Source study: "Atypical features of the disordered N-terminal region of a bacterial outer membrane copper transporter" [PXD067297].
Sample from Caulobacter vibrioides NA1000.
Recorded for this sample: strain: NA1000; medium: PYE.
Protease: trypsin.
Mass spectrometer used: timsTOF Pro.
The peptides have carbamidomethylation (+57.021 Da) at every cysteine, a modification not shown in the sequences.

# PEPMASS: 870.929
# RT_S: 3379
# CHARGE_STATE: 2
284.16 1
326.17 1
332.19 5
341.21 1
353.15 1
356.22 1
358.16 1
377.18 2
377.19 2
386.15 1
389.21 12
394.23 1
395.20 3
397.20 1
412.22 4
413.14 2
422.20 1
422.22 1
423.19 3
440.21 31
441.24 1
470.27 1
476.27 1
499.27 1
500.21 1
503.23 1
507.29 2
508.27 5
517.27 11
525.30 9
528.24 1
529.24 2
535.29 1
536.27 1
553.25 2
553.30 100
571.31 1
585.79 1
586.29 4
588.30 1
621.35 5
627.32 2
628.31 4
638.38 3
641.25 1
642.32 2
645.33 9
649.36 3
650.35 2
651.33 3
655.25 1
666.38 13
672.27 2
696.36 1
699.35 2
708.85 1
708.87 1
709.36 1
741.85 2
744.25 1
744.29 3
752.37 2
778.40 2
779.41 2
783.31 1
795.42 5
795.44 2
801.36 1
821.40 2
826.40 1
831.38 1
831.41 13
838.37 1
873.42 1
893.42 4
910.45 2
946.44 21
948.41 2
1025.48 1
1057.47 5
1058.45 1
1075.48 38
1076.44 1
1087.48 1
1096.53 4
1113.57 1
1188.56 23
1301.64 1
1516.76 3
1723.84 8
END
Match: (-17.03)-QITNLLEDWQQGGQK - high
Modified residues: cyclisation to pyroglutamate on the N-terminus | Calculated mass: 1739.8479 Da | Backbone bonds with an ion: 10 of 14 | Protein match: DNA-directed RNA polymerase subunit beta (rpoB, B8GZW7) | Residues: 1145-1159 | Organism: Caulobacter vibrioides
Matched peaks:
- 326.17: b3
- 332.19: y3
- 341.21: int. NLL
- 356.22: int. LLE
- 358.16: int. LED
- 389.21: y4
- 412.22: a4
- 422.20: b4-H2O
- 423.19: b4-NH3
- 440.21: b4
- 517.27: y5
- 525.30: a5
- 529.24: y9-H2O^2
- 535.29: b5-H2O
- 536.27: b5-NH3
- 553.30: b5
- 585.79: y10-H2O^2
- 628.31: y6-NH3
- 638.38: a6
- 642.32: y11-H2O^2
- 645.33: y6
- 649.36: b6-NH3
- 651.33: y11^2
- 666.38: b6
- 699.35: y12-H2O^2
- 778.40: b7-NH3
- 795.42: b7
- 831.41: y7
- 893.42: b8-NH3
- 910.45: b8
- 946.44: y8
- 1057.47: y9-H2O
- 1058.45: y9-NH3
- 1075.48: y9
- 1096.53: b9
- 1188.56: y10
- 1301.64: y11